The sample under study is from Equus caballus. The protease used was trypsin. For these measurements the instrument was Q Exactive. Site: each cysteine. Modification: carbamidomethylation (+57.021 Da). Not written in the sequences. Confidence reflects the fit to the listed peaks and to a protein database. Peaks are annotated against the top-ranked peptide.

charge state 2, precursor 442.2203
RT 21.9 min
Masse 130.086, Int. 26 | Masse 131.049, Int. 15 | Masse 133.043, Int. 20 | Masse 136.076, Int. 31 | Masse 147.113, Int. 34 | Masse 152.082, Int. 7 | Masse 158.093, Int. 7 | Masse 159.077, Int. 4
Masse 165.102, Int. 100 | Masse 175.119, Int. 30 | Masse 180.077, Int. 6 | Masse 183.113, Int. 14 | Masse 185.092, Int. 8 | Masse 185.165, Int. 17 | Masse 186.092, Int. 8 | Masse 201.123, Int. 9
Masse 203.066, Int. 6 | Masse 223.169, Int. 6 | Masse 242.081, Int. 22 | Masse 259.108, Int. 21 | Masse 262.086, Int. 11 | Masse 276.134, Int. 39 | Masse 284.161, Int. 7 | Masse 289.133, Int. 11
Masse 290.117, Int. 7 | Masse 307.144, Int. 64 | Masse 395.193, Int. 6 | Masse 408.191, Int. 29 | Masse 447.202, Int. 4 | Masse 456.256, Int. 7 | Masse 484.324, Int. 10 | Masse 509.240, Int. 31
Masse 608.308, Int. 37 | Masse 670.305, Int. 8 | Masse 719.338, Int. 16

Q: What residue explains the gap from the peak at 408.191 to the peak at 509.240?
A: The gap amounts to 101.049; the matching residue is threonine (T) at residue mass 101.048.

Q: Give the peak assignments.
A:
307.144	y2
276.134	b2
608.308	y5
147.113	y1
509.240	y4
408.191	y3
130.086	y1-NH3
259.108	b2-NH3
133.043	imm. C(cam)
719.338	y6-NH3
183.113	int VT-H2O
262.086	int TC
289.133	y2-H2O
201.123	int VT
290.117	y2-NH3

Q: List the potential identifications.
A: FQVTTCK [99%]

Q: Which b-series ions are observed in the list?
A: b2.

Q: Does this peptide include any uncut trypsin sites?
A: Missed sites: 0.